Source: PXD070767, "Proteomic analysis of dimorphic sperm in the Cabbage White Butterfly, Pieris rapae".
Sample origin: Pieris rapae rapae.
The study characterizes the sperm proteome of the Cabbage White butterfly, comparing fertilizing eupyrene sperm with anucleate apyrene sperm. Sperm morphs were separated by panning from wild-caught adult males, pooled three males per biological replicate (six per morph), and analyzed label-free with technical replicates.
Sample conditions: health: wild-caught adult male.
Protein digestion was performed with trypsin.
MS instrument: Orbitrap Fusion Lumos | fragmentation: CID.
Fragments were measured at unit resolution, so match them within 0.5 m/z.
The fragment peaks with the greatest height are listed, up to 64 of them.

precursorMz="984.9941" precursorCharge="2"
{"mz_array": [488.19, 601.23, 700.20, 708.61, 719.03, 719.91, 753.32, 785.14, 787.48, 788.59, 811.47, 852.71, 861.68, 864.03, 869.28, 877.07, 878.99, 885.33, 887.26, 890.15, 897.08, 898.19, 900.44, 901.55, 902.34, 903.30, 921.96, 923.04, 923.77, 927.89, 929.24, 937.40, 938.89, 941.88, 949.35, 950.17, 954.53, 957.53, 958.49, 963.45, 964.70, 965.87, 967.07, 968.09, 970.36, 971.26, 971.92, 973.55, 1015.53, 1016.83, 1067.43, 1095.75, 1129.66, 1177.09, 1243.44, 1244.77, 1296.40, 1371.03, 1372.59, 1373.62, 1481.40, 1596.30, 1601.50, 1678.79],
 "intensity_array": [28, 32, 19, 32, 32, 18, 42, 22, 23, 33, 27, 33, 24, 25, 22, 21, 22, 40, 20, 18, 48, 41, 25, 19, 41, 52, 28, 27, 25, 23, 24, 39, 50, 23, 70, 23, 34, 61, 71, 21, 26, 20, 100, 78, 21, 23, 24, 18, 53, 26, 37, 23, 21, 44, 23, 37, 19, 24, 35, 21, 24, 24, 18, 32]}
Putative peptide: GYFTEGADLLDSVLDVVR, probability 0.99
Molecular formula: C88H137N21O30
Theoretical neutral mass: 1967.9840 Da
Backbone bonds with an ion: 7 of 17
Residues the ladder does not order: G1-A7, D8-L9, D15-R18
Fragment ions:
488.19: y4
601.23: y5
700.20: y6
787.48: y7
902.34: y8
1015.53: y9
1243.44: y11
954.53: b9
1067.43: b10